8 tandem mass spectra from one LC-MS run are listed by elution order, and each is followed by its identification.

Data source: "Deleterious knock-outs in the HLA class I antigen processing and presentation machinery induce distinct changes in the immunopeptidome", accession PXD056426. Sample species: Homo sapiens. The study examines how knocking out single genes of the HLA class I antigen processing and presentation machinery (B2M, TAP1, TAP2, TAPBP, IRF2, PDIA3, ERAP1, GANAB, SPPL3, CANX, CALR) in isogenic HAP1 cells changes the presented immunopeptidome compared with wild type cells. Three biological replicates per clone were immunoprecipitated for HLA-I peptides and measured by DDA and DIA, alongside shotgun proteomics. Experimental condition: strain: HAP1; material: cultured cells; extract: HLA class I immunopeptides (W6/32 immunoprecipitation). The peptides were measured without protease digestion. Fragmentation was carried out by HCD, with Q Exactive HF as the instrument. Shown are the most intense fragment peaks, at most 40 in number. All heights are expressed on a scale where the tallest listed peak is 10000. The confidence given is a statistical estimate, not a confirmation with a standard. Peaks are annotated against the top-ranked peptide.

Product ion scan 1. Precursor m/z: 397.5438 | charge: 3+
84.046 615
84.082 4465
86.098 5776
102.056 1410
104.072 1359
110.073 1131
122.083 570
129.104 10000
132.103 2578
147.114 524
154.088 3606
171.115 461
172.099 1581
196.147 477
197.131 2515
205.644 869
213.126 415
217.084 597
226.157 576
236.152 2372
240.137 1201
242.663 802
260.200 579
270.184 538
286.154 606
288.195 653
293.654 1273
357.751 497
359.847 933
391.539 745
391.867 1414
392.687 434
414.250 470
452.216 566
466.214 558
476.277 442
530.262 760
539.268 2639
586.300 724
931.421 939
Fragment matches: 132.103: y(1)+, 260.200: y(2)+, 476.277: y(4)+, 286.154: b(2)+, 414.250: b(3)+, 586.300: b(5)+, 293.654: b(5)++, 931.421: b(8)+, 466.214: b(8)++, 530.262: b(9)++, 392.687: b(7)-H2O++, 391.539: prec-H2O+++, 391.867: prec-NH3+++, 84.046: imm E-H2O, 84.082: imm K-NH3, 86.098: imm L/I, 102.056: imm E
Leading candidate: REKGDESEKL (prob. 0.99)
Bond coverage: 6 of 9

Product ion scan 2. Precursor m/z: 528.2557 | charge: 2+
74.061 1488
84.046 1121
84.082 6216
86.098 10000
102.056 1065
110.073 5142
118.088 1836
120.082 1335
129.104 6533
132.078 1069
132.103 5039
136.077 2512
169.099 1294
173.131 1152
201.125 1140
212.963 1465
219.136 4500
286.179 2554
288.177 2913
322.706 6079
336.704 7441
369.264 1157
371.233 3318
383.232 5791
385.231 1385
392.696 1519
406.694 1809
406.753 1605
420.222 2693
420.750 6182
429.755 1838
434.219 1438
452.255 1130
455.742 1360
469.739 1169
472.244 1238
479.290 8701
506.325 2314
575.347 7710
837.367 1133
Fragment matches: 132.103: y(1)+, 219.136: y(2)+, 472.244: b(4)+, 837.367: b(7)+, 201.125: y(2)-H2O+, 84.046: imm E-H2O, 84.082: imm K-NH3, 86.098: imm L/I, 102.056: imm E, 136.077: imm Y
Leading candidate: KEVDYSDSL (prob. 0.90)
Bond coverage: 3 of 8

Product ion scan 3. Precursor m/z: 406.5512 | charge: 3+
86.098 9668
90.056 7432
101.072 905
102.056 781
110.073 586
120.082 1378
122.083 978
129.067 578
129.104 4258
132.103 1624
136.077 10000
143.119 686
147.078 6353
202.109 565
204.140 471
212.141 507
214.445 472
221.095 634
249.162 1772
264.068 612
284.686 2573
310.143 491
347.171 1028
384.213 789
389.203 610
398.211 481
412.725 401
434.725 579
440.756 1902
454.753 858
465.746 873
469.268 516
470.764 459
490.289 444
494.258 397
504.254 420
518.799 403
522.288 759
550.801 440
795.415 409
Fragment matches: 90.056: y(1)+, 147.078: y(2)+, 310.143: y(3)+, 504.254: b(4)+, 795.415: b(6)+, 398.211: b(6)++, 454.753: b(7)++, 129.067: y(2)-H2O+, 212.141: b(2)-CH4SO+, 389.203: b(6)-H2O++, 221.095: int(YG), 86.098: imm L/I, 136.077: imm Y
Leading candidate: KM(ox)LDKYIYGA (prob. 0.99)
Bond coverage: 5 of 9

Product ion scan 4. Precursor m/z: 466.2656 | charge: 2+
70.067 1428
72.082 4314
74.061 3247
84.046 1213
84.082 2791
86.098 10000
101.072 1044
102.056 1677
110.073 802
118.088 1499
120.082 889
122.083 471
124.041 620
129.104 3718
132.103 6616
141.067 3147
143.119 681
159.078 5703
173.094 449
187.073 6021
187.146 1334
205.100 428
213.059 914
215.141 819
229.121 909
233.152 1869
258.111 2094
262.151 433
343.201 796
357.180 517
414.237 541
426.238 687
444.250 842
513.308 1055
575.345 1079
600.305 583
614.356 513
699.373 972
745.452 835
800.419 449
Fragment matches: 132.103: y(1)+, 233.152: y(2)+, 575.345: y(5)+, 745.452: y(7)+, 187.073: b(2)+, 258.111: b(3)+, 357.180: b(4)+, 600.305: b(6)+, 699.373: b(7)+, 800.419: b(8)+, 215.141: y(2)-H2O+, 159.078: a(2)+, 343.201: int(VKD), 414.237: int(AVKD), 444.250: int(KDVT), 72.082: imm V, 74.061: imm T, 84.046: imm E-H2O, 84.082: imm K-NH3, 86.098: imm L/I, 102.056: imm E
Leading candidate: GEAVKDVTL (prob. 0.99)
Bond coverage: 6 of 8

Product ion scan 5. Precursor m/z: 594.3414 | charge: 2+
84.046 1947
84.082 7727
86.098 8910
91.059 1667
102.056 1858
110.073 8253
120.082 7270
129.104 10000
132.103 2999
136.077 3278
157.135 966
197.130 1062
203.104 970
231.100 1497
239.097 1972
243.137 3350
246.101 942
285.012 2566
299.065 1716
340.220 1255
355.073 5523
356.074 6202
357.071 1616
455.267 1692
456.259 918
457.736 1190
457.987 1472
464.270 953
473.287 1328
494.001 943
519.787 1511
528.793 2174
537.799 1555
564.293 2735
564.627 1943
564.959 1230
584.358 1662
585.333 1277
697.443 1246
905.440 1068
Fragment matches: 132.103: y(1)+, 456.259: b(4)+, 584.358: b(5)+, 697.443: b(6)+, 464.270: b(8)++, 528.793: b(9)++, 243.137: y(2)-H2O+, 340.220: b(6)-H2O++, 455.267: b(8)-H2O++, 519.787: b(9)-H2O++, 585.333: prec-H2O++, 84.046: imm E-H2O, 84.082: imm K-NH3, 86.098: imm L/I, 102.056: imm E
Leading candidate: REIGKLTEEL (prob. 0.99)
Bond coverage: 5 of 9

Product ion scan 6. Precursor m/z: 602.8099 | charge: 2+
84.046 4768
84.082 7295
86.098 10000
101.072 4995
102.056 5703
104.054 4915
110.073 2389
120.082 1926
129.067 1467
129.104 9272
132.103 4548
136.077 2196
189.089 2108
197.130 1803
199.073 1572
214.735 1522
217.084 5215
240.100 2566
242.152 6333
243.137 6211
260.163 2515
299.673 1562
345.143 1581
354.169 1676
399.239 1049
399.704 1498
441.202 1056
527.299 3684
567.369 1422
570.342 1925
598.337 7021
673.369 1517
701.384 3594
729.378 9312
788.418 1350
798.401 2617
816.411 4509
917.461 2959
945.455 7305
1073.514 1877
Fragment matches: 132.103: y(1)+, 260.163: y(2)+, 399.239: b(3)+, 527.299: b(4)+, 598.337: b(5)+, 299.673: b(5)++, 729.378: b(6)+, 816.411: b(7)+, 945.455: b(8)+, 1073.514: b(9)+, 242.152: y(2)-H2O+, 243.137: y(2)-NH3+, 798.401: b(7)-H2O+, 399.704: b(7)-H2O++, 570.342: a(5)+, 701.384: a(6)+, 788.418: a(7)+, 917.461: a(8)+, 189.089: int(SE-CO), 199.073: int(SE-H2O), 217.084: int(SE), 345.143: int(SEQ), 84.046: imm E-H2O, 86.098: imm L/I, 101.072: imm Q, 102.056: imm E, 104.054: imm M
Leading candidate: RELQAMSEQL (prob. 0.99)
Bond coverage: 7 of 9

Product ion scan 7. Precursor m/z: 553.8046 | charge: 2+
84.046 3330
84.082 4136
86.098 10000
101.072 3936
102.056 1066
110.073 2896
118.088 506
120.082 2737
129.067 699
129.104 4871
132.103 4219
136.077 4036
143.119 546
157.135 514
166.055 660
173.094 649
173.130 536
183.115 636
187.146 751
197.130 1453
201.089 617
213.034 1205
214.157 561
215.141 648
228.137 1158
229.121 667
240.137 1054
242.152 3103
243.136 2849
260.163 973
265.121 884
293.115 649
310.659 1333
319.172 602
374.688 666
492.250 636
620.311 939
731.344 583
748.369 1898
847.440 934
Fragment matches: 132.103: y(1)+, 260.163: y(2)+, 492.250: b(4)+, 620.311: b(5)+, 310.659: b(5)++, 748.369: b(6)+, 374.688: b(6)++, 847.440: b(7)+, 242.152: y(2)-H2O+, 243.136: y(2)-NH3+, 240.137: b(2)-H2O+, 731.344: b(6)-NH3+, 228.137: int(QV), 84.046: imm E-H2O, 84.082: imm K-NH3, 86.098: imm L/I, 101.072: imm Q, 102.056: imm E, 120.082: imm F
Leading candidate: KESFQQVQL (prob. 0.99)
Bond coverage: 5 of 8

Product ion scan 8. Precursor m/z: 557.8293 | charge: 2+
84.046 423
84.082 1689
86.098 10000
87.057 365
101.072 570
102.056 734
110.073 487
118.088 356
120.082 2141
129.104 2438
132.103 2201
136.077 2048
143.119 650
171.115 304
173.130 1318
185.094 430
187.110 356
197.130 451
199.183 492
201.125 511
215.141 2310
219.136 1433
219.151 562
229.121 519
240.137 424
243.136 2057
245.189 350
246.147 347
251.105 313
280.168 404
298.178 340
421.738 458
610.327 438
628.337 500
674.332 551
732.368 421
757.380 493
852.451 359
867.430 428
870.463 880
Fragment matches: 132.103: y(1)+, 245.189: y(2)+, 243.136: b(2)+, 757.380: b(6)+, 870.463: b(7)+, 852.451: b(7)-H2O+, 215.141: a(2)+, 84.046: imm E-H2O, 84.082: imm K-NH3, 86.098: imm L/I, 101.072: imm Q, 102.056: imm E
Leading candidate: LEEEQKLIL (prob. 0.90); alternatively ELQKEIEIL (prob. 0.05)
Bond coverage: 4 of 8